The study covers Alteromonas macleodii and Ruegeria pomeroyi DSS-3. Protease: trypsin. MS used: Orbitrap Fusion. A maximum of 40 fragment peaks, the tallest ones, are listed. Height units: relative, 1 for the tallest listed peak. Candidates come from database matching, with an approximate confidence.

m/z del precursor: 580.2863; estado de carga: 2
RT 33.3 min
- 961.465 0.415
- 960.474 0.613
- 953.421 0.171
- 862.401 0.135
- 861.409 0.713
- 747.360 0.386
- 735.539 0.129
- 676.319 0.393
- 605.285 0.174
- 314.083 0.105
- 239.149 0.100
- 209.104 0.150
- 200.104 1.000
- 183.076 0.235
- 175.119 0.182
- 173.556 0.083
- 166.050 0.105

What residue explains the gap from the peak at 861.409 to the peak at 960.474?
Observed 99.065, residue mass 99.068, matched to valine (V).

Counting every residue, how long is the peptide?
It contains 11 residues.

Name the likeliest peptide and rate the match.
{"AQVNAAC[+57.0215]QAAR": "99%"}

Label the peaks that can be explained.
175.119 y1; 605.285 y5; 676.319 y6; 747.360 y7; 861.409 y8; 960.474 y9; 200.104 b2; 183.076 b2-NH3

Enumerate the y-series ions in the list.
y1, y5, y6, y7, y8 and y9.